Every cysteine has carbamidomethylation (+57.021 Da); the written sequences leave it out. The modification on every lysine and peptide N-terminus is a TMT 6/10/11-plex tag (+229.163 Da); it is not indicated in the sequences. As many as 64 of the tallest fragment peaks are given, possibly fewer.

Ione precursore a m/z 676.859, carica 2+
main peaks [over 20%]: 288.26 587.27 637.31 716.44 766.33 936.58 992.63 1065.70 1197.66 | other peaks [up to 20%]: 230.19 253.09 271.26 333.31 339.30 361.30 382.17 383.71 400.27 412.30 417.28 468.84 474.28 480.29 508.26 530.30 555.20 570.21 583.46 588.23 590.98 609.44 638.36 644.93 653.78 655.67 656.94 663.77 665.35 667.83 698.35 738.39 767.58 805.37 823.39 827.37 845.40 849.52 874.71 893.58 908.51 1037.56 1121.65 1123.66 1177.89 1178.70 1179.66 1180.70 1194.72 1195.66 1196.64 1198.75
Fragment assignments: y2 +LR (288.26), y5 +GIE (587.27), y6 +E (716.44), y7 +E (845.40), y8 +F (992.63), b1 +M (361.30), b2 +F (508.26), b3 +E (637.31), b4 +E (766.33), b5 +G (823.39), b6 +I (936.58), b7 +E (1065.70), b8 +L (1178.70), y2-NH3 (271.26), y3-NH3 (400.27), a1 (333.31), a3 (609.44), a4 (738.39), a6 (908.51), a7 (1037.56), prec-H2O++ (667.83), y5 13C (588.23), b3 13C (638.36), b8 13C (1179.66)
Potential peptides:
* MFEEGIELR | 99%
Modifications: only the fixed ones
Elemental formula: C57[13C]4H98N13[15N]O18S
Calculated monoisotopic mass: 1351.7009 Da
Intensity explained: 77%
Bonds covered: 8 of 8
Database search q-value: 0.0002
Species: Paratrimastix pyriformis
Observed mass: 1351.703 Da
Stretches of unproven order: none

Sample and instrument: The specimen is from Paratrimastix pyriformis. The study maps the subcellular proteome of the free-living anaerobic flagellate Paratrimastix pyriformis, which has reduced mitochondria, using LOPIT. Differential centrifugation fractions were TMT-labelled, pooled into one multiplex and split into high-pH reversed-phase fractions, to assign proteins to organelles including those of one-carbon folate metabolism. The sample: material: cells; tmt channels: differential centrifugation subcellular fractions (LOPIT). The digestion used trypsin. MS/MS on Orbitrap Fusion, fragmentation by CID. The fragment scans are low resolution (about ±0.5 m/z).